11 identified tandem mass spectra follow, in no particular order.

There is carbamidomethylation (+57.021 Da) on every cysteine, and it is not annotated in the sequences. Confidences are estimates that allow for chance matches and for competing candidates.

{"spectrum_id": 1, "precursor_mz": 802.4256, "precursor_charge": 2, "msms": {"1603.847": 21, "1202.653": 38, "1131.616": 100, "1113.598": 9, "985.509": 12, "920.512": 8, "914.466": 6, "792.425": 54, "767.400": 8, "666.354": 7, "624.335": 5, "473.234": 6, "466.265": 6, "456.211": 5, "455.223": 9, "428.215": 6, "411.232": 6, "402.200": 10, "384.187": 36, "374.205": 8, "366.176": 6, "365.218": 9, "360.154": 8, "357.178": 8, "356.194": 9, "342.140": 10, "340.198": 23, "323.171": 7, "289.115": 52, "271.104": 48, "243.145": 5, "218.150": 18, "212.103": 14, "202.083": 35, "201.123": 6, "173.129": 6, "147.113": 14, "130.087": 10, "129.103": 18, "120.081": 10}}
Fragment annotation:
- y1 +K, 147.113
- y2 +A, 218.150
- y3 +F, 365.218
- y4 +T, 466.265
- y6 +SA, 624.335
- y8 +PA, 792.425
- y9 +K, 920.512
- y11 +PN, 1131.616
- y12 +A, 1202.653
- b2 +SN, 202.083
- b3 +S, 289.115
- b4 +I, 402.200
- b5 +A, 473.234
- y1-H2O, 129.103
- y1-NH3, 130.087
- y2-NH3, 201.123
- y11-H2O, 1113.598
- b3-H2O, 271.104
- b4-H2O, 384.187
- b5-H2O, 455.223
- b5-NH3, 456.211
- a4, 374.205
- prec, 1603.847
- int. PN, 212.103
- int. NK, 243.145
- int. PNK, 340.198
- int. APNK, 411.232
- int. PASAT, 428.215
- immonium F, 120.081
Candidate: SNSIAPNKPASATFAK
Certainty: 99%
Monoisotopic mass: 1602.8366 Da
Explained intensity: 87%
Protein's organism: Verticillium dahliae

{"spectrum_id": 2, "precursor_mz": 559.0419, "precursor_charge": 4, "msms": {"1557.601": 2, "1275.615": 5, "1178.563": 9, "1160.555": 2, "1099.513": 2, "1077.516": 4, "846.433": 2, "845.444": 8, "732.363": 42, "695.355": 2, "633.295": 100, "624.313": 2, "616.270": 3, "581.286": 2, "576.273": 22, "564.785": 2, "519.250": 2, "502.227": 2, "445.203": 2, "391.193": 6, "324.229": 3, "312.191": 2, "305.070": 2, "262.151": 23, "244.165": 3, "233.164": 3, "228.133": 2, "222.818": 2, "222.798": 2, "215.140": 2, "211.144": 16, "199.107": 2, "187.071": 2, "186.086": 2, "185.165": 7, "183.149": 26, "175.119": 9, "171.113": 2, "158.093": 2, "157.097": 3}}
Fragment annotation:
- y1 +R, 175.119
- y2 +S, 262.151
- y3 +E, 391.193
- y4 +Q, 519.250
- y5 +G, 576.273
- y6 +G, 633.295
- y7 +V, 732.363
- y8 +I, 845.444
- b5, 445.203
- b10, 1077.516
- b11 +T, 1178.563
- b12 +P, 1275.615
- y1-NH3, 158.093
- y4-NH3, 502.227
- y6-NH3, 616.270
- b11-H2O, 1160.555
- int. VG, 157.097
- int. TP-CO, 171.113
- int. PI-CO, 183.149
- int. GQ, 186.086
- int. TP, 199.107
- int. PI, 211.144
- int. LT, 215.140
- int. LTP, 312.191
- int. PII, 324.229
Candidate: GGSKDKDEFLTPIIVGGQESR
Certainty: 99%
Monoisotopic mass: 2232.1386 Da
Explained intensity: 89%
Protein's organism: Verticillium dahliae

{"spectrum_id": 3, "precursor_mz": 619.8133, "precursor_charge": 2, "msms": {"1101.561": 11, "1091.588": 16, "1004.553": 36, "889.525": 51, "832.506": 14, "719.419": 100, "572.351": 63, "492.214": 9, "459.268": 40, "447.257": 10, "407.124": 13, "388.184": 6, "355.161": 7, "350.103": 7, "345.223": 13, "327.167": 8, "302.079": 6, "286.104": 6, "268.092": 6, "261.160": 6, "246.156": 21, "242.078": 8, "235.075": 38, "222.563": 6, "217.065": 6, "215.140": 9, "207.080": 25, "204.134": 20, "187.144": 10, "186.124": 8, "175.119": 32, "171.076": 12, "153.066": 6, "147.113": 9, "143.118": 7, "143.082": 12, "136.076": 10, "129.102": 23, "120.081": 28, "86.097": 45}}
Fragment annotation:
- y1 +R, 175.119
- y2 +A, 246.156
- y3 +V, 345.223
- y4 +N, 459.268
- y5 +L, 572.351
- y6 +F, 719.419
- y7 +L, 832.506
- y8 +G, 889.525
- y9 +D, 1004.553
- y10 +S, 1091.588
- b2 +M[Oxidation]S, 235.075
- b3 +D, 350.103
- b4 +G, 407.124
- b2-CH4SO, 171.076
- b2-H2O, 217.065
- b3-CH4SO, 286.104
- a2, 207.080
- int. LF, 261.160
- immonium L/I, 86.097
- immonium F, 120.081
Candidate: M[Oxidation]SDGLFLNVAR
Certainty: 99%
Monoisotopic mass: 1237.6125 Da
Explained intensity: 75%

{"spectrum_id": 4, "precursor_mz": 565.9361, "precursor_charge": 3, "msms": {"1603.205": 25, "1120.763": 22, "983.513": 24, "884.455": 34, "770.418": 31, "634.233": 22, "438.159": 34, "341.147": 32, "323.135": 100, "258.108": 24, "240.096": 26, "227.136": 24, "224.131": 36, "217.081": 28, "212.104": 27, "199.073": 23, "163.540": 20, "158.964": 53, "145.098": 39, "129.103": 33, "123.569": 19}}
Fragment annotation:
- y7, 770.418
- y8 +N, 884.455
- y9 +V, 983.513
- b3 +[Gln->pyro-Glu]-QGA, 240.096
- b4 +T, 341.147
- y1-H2O, 129.103
- b4-H2O, 323.135
- b5-H2O, 438.159
- a3, 212.104
- int. TD-H2O, 199.073
- int. TD, 217.081
- int. EQ, 258.108
Candidate: [Gln->pyro-Glu]-QGATDEQVNSAKEHAK
Certainty: 90%
Monoisotopic mass: 1694.7860 Da
Explained intensity: 62%

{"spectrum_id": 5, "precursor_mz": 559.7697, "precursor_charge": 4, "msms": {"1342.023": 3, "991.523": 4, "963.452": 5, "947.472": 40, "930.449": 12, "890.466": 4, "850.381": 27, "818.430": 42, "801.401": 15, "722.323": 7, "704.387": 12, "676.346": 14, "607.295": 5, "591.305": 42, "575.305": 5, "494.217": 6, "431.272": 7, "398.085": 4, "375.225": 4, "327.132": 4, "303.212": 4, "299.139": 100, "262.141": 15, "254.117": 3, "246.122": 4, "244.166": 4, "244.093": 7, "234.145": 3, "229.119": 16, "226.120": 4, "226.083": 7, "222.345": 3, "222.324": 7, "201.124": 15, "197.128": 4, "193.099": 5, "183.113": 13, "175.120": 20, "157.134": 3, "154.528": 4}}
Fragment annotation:
- y1 +R, 175.120
- y2 +K, 303.212
- y3 +Q, 431.272
- y4 +C, 591.305
- y5 +L, 704.387
- y6 +N, 818.430
- y7 +E, 947.472
- b2 +YY, 327.132
- y6-NH3, 801.401
- y7-NH3, 930.449
- a2, 299.139
- int. ID-CO, 201.124
- int. ID, 229.119
- int. DQ, 244.093
Candidate: YYGGNQHIDQIENLCQKR
Certainty: 90%
Monoisotopic mass: 2235.0491 Da
Explained intensity: 66%
Protein's organism: Verticillium dahliae

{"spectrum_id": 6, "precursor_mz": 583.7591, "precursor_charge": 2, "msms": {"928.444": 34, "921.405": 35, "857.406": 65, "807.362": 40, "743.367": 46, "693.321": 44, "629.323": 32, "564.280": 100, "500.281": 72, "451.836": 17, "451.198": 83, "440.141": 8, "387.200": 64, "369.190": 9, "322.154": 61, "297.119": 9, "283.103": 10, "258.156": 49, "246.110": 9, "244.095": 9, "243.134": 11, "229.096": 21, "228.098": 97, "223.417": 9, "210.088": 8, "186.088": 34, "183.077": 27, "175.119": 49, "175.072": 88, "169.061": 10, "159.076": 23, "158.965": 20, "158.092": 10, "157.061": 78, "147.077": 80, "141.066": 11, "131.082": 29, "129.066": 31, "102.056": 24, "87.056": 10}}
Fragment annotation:
- y1 +R, 175.119
- y2 +M[Oxidation], 322.154
- y3 +E, 451.198
- y4 +L, 564.280
- y5 +E, 693.321
- y6 +N, 807.362
- y7 +N, 921.405
- b2 +SS, 175.072
- b3 +A, 246.110
- y1-NH3, 158.092
- y2-CH4SO, 258.156
- y3-CH4SO, 387.200
- y4-CH4SO, 500.281
- y5-CH4SO, 629.323
- y6-CH4SO, 743.367
- y7-CH4SO, 857.406
- y8-CH4SO, 928.444
- b2-H2O, 157.061
- b3-H2O, 228.098
- a2, 147.077
- int. SA-CO, 131.082
- int. SA-H2O, 141.066
- int. SA, 159.076
- int. AN, 186.088
- int. EL, 243.134
- immonium N, 87.056
- immonium E, 102.056
Candidate: SSANNELEM[Oxidation]R
Certainty: 99%
Monoisotopic mass: 1165.5034 Da
Explained intensity: 87%
Protein's organism: Verticillium dahliae

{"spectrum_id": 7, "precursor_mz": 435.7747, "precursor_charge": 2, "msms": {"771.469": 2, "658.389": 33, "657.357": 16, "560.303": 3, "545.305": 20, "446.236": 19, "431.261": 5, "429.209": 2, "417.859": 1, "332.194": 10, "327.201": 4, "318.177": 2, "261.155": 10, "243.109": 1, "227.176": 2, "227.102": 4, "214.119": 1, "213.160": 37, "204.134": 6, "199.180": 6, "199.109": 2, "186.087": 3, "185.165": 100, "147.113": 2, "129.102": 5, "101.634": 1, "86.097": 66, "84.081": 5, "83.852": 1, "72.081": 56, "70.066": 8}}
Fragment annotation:
- y1 +K, 147.113
- y2 +G, 204.134
- y3 +G, 261.155
- y4 +A, 332.194
- y5 +N, 446.236
- y6 +V, 545.305
- y7 +L, 658.389
- y8 +L, 771.469
- b2 +VL, 213.160
- y1-H2O, 129.102
- y5-NH3, 429.209
- a2, 185.165
- int. NA, 186.087
- int. LL-CO, 199.180
- int. VN, 214.119
- int. LL, 227.176
- int. NAG, 243.109
- int. LVN, 327.201
- immonium V, 72.081
- immonium K-NH3, 84.081
- immonium L/I, 86.097
Candidate: VLLVNAGGK
Certainty: 99%
Monoisotopic mass: 869.5335 Da
Explained intensity: 90%

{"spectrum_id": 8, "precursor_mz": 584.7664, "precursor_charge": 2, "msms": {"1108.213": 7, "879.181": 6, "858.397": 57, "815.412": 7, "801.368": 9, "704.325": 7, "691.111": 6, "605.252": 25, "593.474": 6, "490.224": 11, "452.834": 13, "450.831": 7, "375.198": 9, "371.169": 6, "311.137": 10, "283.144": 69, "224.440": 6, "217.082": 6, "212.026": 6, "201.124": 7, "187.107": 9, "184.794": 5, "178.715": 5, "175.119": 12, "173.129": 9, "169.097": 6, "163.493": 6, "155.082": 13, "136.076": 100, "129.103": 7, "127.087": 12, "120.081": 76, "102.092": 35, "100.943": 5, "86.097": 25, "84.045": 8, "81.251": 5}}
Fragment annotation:
- y1 +R, 175.119
- y3 +AE, 375.198
- y4 +D, 490.224
- y5 +D, 605.252
- y6 +V, 704.325
- y7 +P, 801.368
- y8 +G, 858.397
- b2 +YF, 311.137
- a2, 283.144
- int. GP-CO, 127.087
- int. GP, 155.082
- immonium E-H2O, 84.045
- immonium F, 120.081
- immonium Y, 136.076
Candidate: YFGPVDDAER
Certainty: 99%
Monoisotopic mass: 1167.5197 Da
Explained intensity: 68%

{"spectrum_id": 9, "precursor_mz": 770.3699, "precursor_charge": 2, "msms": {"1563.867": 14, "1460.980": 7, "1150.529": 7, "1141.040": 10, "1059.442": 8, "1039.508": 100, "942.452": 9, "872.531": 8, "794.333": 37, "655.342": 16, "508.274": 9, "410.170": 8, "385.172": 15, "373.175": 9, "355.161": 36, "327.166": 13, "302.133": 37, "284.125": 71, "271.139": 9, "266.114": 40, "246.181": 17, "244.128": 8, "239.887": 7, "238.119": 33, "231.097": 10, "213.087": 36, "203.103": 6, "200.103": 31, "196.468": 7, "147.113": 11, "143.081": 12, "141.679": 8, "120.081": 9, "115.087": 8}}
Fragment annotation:
- y1 +K, 147.113
- y2 +V, 246.181
- y4 +FD, 508.274
- y5 +F, 655.342
- y8 +TAD, 942.452
- y9 +P, 1039.508
- b2 +ET, 231.097
- b3 +A, 302.133
- b4 +A, 373.175
- y10-NH3, 1150.529
- b2-H2O, 213.087
- b3-H2O, 284.125
- b4-H2O, 355.161
- a2, 203.103
- int. AA-CO, 115.087
- int. AA, 143.081
- int. AQ, 200.103
- int. TAA, 244.128
- int. AAQ, 271.139
- int. QPT, 327.166
- int. PTAD, 385.172
- int. DFF, 410.170
- immonium F, 120.081
Candidate: ETAAQPTADFFDVK
Certainty: 99%
Monoisotopic mass: 1538.7253 Da
Explained intensity: 73%
Protein's organism: Verticillium dahliae

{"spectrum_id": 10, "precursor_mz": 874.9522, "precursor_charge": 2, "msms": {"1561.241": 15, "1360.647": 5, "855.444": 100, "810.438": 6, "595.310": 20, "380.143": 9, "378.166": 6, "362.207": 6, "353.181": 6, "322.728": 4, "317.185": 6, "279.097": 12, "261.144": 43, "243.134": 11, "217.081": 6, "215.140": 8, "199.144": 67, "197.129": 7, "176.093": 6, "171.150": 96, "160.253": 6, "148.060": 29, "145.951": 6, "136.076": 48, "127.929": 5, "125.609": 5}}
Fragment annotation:
- y1 +E, 148.060
- y2 +L, 261.144
- y8, 855.444
- b2 +VV, 199.144
- b3 +Y, 362.207
- y2-H2O, 243.134
- a2, 171.150
- int. TI-H2O, 197.129
- int. TI, 215.140
- int. DT, 217.081
- int. YD, 279.097
- int. PPGT, 353.181
- int. VYD, 378.166
- int. YDT, 380.143
- int. PPGTIE, 595.310
- immonium Y, 136.076
Candidate: VVYDTTSKPPGTIELE
Certainty: 90%
Monoisotopic mass: 1747.8880 Da
Explained intensity: 88%
Protein's organism: Verticillium dahliae

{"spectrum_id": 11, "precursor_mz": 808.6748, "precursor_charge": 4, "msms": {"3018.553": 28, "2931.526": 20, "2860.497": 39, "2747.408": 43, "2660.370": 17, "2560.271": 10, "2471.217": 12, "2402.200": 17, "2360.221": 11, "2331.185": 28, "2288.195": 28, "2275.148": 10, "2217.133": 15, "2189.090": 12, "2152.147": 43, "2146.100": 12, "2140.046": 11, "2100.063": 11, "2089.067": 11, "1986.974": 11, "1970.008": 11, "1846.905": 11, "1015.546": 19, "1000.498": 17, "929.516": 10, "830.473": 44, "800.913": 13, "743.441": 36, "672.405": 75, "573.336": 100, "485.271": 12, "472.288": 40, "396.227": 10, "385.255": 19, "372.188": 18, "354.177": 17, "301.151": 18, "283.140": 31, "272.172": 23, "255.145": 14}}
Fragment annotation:
- y2 +PR, 272.172
- y3 +L, 385.255
- y4 +S, 472.288
- y5 +T, 573.336
- y6 +V, 672.405
- y7 +A, 743.441
- y8 +S, 830.473
- y11 +GGA, 1015.546
- y23, 2152.147
- y25 +AH, 2360.221
- y29, 2660.370
- y30 +S, 2747.408
- y31 +L, 2860.497
- y32 +A, 2931.526
- y33 +S, 3018.553
- b4, 301.151
- b5 +A, 372.188
- b6 +L, 485.271
- b23, 2089.067
- b24 +G, 2146.100
- b25 +A, 2217.133
- b27 +GG, 2331.185
- b28 +A, 2402.200
- b30 +SA, 2560.271
- y2-NH3, 255.145
- b4-H2O, 283.140
- b5-H2O, 354.177
- b29-H2O, 2471.217
Candidate: AAASALSAASAAHGPTVRPQSSVGAGGASAVTSLPR
Certainty: 99%
Monoisotopic mass: 3230.6756 Da
Explained intensity: 83%
Protein's organism: Verticillium dahliae

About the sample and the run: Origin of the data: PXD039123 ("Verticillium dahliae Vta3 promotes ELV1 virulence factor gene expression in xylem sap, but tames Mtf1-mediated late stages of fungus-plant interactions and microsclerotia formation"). Source species: Verticillium dahliae JR2. The proteins had been digested by trypsin. Instrument | Q Exactive HF. Processing: isotope clusters collapsed and converted to charge 1; other peaks left as measured.